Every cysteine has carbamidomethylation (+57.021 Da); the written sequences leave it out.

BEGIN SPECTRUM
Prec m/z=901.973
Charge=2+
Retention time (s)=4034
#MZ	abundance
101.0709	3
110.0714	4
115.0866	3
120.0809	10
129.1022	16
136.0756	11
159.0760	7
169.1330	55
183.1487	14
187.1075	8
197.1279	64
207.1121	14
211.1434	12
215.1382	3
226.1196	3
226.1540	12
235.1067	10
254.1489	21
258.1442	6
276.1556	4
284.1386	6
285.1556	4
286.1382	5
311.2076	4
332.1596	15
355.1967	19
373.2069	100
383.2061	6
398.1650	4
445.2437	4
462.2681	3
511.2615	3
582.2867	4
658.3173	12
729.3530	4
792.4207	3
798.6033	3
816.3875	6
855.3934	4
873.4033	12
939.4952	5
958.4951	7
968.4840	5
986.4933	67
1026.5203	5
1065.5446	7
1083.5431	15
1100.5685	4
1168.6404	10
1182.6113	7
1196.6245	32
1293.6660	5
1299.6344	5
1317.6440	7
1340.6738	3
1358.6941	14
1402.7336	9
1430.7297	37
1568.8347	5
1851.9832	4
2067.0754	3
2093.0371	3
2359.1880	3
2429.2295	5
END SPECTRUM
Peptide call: AYPLPKGPSDFSGLPVGT
Conf.: fairly high
Monoisotopic mass: 1801.9251 Da; Explained intensity: 40%; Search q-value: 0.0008; Protein: IST1 homolog (Ist1, Q9CX00); Protein's organism: Mus musculus; Measured neutral mass: 1801.931 Da; Order not fixed by the main ion series: A1-Y2, P5-D10, F11-G13, V16-T18
Assignments:
y3	276.1556
y4	373.2069
y14	1358.6941
y16	1568.8347
b2	235.1067
b3	332.1596
b4	445.2437
b10	1026.5203
b13	1317.6440
b14	1430.7297
y2-H2O	159.0760
y3-H2O	258.1442
y4-H2O	355.1967
y14-H2O	1340.6738
b13-H2O	1299.6344
a2	207.1121
a14	1402.7336
internal PVG	254.1489
internal PKGPSD	582.2867
immonium F	120.0809
immonium Y	136.0756

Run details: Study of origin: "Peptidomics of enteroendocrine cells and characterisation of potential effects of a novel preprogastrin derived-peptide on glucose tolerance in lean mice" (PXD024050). The specimen is from Mus musculus. Peptidomics of mouse enteroendocrine cells (FACS-purified NeuroD1/YFP-positive cells), gastrointestinal tissue and primary intestinal culture supernatants to identify novel gut-derived peptides. Designs include regional comparison along the gut, basal versus forskolin/IBMX/glucose-stimulated secretion, and lean versus high fat diet-fed mice. Selected candidate peptides were then tested in vivo for effects on glucose tolerance. Digestion protocol: none (no protease). The instrument used was Q Exactive.